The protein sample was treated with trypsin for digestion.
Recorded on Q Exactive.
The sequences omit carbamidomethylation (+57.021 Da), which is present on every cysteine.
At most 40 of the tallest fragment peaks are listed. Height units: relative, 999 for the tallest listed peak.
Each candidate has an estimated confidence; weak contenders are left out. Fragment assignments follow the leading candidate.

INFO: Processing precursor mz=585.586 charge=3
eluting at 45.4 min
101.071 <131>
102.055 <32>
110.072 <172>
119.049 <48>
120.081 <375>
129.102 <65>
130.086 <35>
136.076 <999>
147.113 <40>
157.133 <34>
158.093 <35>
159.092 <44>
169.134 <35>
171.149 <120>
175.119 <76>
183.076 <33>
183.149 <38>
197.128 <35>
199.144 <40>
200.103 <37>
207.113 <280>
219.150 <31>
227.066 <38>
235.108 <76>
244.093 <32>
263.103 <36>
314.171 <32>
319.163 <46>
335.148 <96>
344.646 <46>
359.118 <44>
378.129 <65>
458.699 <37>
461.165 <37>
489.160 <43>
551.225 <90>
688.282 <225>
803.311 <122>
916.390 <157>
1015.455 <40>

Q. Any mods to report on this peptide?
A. No, there is none to report.

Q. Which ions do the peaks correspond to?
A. 136.076 imm Y | 120.081 imm F | 207.113 a2 | 688.282 y5 | 110.072 imm H | 916.390 y7 | 101.071 imm Q | 803.311 y6 | 335.148 y2 | 551.225 y4 | 235.108 b2 | 175.119 y1 | 378.129 internal-DDF | 344.646 y5++ | 359.118 internal-QDD | 1015.455 y8 | 461.165 b4-NH3 | 200.103 internal-AQ | 458.699 y7++ | 263.103 internal-DF | 158.093 y1-NH3 | 244.093 internal-QD | 102.055 imm E

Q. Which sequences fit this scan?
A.
1. YAQDDFVLDHSECR - confident

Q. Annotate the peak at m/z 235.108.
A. That's b2 at m/z 235.108, in other words the first 2 residues (YA), charge 1+.

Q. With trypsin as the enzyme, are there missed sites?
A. No missed sites.